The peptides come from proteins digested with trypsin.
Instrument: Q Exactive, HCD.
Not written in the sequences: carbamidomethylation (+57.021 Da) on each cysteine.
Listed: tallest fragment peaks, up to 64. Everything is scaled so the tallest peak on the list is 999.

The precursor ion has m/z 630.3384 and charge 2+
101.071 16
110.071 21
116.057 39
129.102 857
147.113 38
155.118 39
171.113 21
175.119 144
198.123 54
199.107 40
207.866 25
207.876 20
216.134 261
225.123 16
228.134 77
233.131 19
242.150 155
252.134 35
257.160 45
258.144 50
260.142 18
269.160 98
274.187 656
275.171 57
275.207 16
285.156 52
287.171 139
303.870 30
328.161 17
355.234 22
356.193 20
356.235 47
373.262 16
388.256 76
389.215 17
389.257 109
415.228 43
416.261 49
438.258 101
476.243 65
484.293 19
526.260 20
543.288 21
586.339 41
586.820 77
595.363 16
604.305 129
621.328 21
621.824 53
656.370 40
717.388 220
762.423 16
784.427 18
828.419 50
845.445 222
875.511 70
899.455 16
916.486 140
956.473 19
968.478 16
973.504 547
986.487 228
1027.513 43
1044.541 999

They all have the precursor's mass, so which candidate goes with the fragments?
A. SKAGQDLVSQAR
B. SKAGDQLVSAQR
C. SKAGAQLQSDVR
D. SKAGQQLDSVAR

SKAGAQLQSDVR, option C. The number of matched b and y ions is 8 for A, 8 for B, 18 for C and 9 for D.

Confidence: 0.99
Explained peaks:
  101.071 imm Q
  175.119 y1
  198.123 b2-H2O
  199.107 b2-NH3
  216.134 b2
  242.150 int. QL
  257.160 y2-NH3
  269.160 b3-H2O
  274.187 y2
  287.171 b3
  328.161 int. AGAQ
  389.215 y3
  415.228 b5
  476.243 y4
  526.260 b6-NH3
  543.288 b6
  586.820 y11 2+
  604.305 y5
  621.328 prec-H2O 2+
  621.824 prec-NH3 2+
  656.370 b7
  717.388 y6
  784.427 b8
  828.419 y7-NH3
  845.445 y7
  899.455 y8-NH3
  916.486 y8
  956.473 y9-NH3
  968.478 b10-H2O
  973.504 y9
  986.487 b10
  1027.513 y10-NH3
  1044.541 y10